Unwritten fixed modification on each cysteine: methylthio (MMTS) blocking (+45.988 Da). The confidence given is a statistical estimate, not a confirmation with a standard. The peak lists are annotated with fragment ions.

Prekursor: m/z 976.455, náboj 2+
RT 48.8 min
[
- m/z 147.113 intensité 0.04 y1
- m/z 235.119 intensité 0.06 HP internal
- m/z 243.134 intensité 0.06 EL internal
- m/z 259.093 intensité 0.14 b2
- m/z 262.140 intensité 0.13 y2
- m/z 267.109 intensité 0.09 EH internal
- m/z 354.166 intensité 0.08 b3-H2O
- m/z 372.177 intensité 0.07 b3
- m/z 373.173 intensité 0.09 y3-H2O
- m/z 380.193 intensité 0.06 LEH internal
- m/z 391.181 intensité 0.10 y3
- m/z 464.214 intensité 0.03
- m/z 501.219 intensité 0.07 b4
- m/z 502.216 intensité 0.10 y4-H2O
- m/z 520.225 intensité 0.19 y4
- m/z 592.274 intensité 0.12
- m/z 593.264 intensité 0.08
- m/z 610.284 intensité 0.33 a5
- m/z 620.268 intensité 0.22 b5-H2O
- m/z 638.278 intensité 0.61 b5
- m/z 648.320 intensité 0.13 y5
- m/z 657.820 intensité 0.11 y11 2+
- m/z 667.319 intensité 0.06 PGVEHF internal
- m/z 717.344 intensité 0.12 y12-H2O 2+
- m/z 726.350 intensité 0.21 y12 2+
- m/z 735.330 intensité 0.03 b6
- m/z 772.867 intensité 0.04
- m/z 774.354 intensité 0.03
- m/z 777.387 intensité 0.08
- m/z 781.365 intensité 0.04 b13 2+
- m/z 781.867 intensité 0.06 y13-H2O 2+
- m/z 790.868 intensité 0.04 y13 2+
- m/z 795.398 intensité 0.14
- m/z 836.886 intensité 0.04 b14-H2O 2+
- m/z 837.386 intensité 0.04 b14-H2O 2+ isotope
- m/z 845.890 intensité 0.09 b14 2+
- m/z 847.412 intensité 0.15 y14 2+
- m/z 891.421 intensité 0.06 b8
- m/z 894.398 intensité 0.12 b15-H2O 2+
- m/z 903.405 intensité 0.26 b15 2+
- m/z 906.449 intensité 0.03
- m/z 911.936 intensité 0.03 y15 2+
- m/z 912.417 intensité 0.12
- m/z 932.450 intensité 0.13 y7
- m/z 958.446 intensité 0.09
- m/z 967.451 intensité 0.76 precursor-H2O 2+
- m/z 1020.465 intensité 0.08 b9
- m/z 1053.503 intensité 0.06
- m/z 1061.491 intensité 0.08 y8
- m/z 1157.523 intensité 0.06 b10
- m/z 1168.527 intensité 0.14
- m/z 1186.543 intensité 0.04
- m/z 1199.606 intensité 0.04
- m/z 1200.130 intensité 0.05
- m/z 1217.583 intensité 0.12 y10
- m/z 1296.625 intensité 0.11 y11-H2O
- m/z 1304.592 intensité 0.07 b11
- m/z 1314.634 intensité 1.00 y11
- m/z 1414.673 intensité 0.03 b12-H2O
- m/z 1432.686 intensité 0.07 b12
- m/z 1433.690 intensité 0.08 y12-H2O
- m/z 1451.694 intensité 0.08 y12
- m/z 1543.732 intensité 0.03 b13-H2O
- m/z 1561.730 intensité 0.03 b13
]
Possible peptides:
  EELEHPGVEHFKEEDK (0.99)
Chemical formula: C85H126N22O31; Calculated mass: 1950.8959 Da; Explained intensity: 86%; Bond coverage: 14 of 15; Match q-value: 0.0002; Protein: PHD finger protein 3 (PHF3, Q92576); Residues: 645-660; Measured neutral mass: 1950.895 Da

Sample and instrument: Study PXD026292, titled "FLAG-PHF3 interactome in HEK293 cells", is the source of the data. Taxon: Homo sapiens. Experimental condition: strain: HEK293T; material: cells (anti-FLAG immunoprecipitate); time: 48 h after transfection. Proteolytic enzyme: trypsin. Instrument: Q Exactive; fragmentation: HCD.